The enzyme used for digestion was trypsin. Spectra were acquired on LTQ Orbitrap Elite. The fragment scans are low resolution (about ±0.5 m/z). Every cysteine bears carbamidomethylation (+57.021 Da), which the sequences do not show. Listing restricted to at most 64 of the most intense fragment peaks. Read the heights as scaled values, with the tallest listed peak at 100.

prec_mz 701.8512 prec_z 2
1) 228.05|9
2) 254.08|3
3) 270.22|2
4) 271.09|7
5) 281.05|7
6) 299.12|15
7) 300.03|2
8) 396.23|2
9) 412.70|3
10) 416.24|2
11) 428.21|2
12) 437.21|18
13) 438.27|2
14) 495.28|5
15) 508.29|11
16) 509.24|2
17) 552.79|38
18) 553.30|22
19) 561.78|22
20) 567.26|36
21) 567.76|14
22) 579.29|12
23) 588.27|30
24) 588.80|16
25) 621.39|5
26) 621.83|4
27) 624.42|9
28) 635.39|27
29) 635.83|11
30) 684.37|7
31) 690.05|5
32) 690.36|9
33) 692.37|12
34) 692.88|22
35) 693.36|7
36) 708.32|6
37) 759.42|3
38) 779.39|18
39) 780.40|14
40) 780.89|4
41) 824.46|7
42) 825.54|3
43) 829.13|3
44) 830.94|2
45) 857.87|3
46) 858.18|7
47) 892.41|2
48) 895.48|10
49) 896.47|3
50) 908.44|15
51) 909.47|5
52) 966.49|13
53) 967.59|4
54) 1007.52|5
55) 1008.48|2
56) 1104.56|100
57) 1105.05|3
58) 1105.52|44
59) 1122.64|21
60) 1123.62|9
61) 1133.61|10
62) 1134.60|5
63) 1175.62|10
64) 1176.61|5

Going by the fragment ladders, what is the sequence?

Precursor m/z 701.8512, charge 2+, neutral mass 1401.688 Da.

y ions: C-terminus first, starting mass water plus a proton (19.018):
y2 281.05: +262.03 = a gap that fits D + F, or D + M(+15.99), or M + M, or V + Y (order open)
y3 437.21: +156.16 = R
y4 508.29: +71.08 = A
y5 579.29: +71.00 = A
y6 708.32: +129.03 = E
y7 779.39: +71.07 = A
y8 908.44: +129.05 = E
y9 1007.52: +99.08 = V
y10 1104.56: +97.04 = P
y11 1175.62: +71.06 = A
MH+ minus the last y ion: 227.08 = a gap that fits A + R, or K/Q + V, or L/I + N (order open)

b ladder as read from the N-terminus, with a proton (1.007) as the base:
b ion 228.05: +227.04 = a gap that fits A + R, or K/Q + V, or L/I + N (order open)
b ion 299.12: +71.07 = A
b ion 396.23: +97.11 = P
b ion 495.28: +99.05 = V
b ion 624.42: +129.14 = E
b ion 824.46: +200.04 = a gap that fits A + E, or L/I + S, or T + V (order open)
b ion 895.48: +71.02 = A
b ion 966.49: +71.01 = A
b ion 1122.64: +156.15 = R
From the final b ion to the full peptide (MH+, water subtracted): 262.04 = a gap that fits D + F, or D + M(+15.99), or M + M, or V + Y (order open)

Putting the steps together: [227.04 Da]APVEAEAAR[262.03 Da]. This is not a full sequence.

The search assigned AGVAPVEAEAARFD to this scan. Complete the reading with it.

227.04 Da is AGV, whose residues add up to 227.127.
262.03 Da is FD, whose residues add up to 262.095.
The whole peptide comes to 1401.689 Da, against 1401.688 measured.

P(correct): 0.99
Identified fragments:
b3+: 228.05
y2+: 281.05
b4+: 299.12
b5+: 396.23
y3+: 437.21
y3+ isotope: 438.27
b6+: 495.28
y4+: 508.29
y4+ isotope: 509.24
y10++: 552.79
b12++: 561.78
y5+: 579.29
y11++: 588.27
b7+: 624.42
b13++: 635.39
y6-H2O+: 690.36
prec-H2O++: 692.88
y6+: 708.32
y7+: 779.39
b9+: 824.46
b9+ isotope: 825.54
b10+: 895.48
b10+ isotope: 896.47
y8+: 908.44
y8+ isotope: 909.47
b11+: 966.49
b11+ isotope: 967.59
y9+: 1007.52
y9+ isotope: 1008.48
y10+: 1104.56
b12+: 1122.64
b12+ isotope: 1123.62
y11+: 1175.62
y11+ isotope: 1176.61